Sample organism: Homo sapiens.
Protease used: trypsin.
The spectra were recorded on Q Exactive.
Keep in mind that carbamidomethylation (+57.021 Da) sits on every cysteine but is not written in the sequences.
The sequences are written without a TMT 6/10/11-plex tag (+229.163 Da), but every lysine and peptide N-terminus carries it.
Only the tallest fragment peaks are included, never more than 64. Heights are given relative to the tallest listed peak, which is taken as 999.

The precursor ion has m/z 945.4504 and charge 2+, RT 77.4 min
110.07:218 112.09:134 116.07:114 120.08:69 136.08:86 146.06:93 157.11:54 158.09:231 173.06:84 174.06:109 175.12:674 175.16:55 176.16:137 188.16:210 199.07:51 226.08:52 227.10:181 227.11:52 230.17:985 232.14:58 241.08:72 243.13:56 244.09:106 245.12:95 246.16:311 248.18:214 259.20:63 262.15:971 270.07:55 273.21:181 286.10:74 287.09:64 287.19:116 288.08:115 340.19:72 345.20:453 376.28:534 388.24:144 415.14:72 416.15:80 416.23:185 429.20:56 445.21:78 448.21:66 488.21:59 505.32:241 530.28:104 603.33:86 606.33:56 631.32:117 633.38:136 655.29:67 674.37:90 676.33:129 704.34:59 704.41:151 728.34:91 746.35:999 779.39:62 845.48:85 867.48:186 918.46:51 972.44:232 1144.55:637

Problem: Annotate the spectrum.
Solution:
* 112.09 = imm. R-17
* 157.11 = y1-18
* 158.09 = y1-17
* 175.12 = y1
* 226.08 = internal-EGG-18
* 227.10 = internal-PE
* 230.17 = cleaved tag
* 243.13 = internal-EL
* 244.09 = internal-EGG
* 245.12 = y2-17
* 259.20 = a1
* 262.15 = y2
* 287.19 = b1
* 340.19 = internal-PEL
* 388.24 = a2
* 416.23 = b2
* 429.20 = internal-ELEG
* 530.28 = b4
* 603.33 = a5
* 631.32 = b5
* 655.29 = internal-PELEGE
* 676.33 = y6
* 728.34 = b6-18
* 746.35 = b6
* 918.46 = y8
* 972.44 = b8
* 1144.55 = y10

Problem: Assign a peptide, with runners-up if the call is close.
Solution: GEGGTDPELEGELDSR 0.99

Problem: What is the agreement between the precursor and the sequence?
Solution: The theoretical value, m/z 945.4499, yields a relative error of +0.5 ppm.

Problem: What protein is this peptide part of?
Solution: Anaphase-promoting complex subunit 2 (ANAPC2, Q9UJX6), residues 191 to 206.